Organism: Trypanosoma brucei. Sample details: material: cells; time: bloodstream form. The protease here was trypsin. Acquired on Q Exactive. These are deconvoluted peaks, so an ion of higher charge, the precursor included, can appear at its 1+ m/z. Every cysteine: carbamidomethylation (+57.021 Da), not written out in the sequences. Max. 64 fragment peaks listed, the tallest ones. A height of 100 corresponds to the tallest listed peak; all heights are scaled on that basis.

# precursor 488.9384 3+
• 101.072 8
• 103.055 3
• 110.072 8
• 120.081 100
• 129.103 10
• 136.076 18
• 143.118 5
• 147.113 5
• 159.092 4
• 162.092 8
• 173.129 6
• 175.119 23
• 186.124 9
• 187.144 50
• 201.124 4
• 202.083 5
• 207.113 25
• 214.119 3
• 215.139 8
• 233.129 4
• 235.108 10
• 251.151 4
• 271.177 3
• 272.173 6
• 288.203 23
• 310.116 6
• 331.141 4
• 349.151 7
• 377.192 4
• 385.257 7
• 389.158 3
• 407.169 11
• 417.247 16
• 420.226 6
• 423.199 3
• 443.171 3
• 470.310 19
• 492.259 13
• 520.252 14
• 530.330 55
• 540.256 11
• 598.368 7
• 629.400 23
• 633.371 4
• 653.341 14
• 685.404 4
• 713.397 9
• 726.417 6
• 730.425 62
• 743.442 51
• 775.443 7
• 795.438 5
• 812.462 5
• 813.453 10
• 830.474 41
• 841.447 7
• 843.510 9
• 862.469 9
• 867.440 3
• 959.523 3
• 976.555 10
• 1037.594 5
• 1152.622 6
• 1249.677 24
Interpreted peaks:
136.076,Y immonium
175.119,y1
272.173,y2
377.192,b3
385.257,y3
540.256,b4
598.368,y5
653.341,b5
713.397,y6
795.438,y7-NH3
812.462,y7
867.440,b7
Possible peptides: {"RGYYIVDNVIPR": "90%"}
Calculated monoisotopic mass: 1463.7885 Da; Matched intensity: 13%; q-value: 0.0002; Species: Trypanosoma brucei; Stretches of unproven order: R1-Y3, N8-V9